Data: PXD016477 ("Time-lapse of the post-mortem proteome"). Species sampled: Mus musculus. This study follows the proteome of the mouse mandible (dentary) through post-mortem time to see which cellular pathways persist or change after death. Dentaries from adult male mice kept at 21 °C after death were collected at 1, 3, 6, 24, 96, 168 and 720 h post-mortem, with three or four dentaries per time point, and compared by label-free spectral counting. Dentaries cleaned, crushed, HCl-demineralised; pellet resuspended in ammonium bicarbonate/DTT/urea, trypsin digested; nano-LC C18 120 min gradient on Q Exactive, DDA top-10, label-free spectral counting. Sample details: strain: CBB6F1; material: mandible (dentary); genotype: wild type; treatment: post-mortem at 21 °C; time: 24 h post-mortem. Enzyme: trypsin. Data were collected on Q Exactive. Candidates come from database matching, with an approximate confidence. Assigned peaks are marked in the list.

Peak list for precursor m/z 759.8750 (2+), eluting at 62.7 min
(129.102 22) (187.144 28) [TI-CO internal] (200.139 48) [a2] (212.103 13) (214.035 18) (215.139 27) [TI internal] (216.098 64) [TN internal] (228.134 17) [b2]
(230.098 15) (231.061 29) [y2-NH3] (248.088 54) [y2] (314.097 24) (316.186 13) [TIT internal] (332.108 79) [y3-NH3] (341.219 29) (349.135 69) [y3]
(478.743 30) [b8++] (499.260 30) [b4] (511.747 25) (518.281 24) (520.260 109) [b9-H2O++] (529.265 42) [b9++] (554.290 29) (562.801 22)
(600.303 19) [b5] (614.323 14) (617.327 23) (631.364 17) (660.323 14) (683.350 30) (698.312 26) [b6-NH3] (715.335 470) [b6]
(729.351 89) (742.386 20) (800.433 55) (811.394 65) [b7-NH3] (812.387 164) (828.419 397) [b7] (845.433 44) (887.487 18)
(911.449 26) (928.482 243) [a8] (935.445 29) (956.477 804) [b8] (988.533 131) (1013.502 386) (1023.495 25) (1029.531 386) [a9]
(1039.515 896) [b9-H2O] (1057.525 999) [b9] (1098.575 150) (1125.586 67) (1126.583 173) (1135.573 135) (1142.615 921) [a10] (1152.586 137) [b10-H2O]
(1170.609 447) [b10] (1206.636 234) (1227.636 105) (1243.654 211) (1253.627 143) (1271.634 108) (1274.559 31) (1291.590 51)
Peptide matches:
1) NIDRTDLQTITND (99%)
Modified residues: none | Elemental formula: C61H103N19O26 | Mass error: +2.2 ppm | Bonds covered: 9 of 12 | From protein: Collagen alpha-3(VI) chain (Col6a3, E9PWQ3) | Position in protein: 1574-1586 | Neutral mass: 1517.735 Da | Cleavage: one end was not made by the enzyme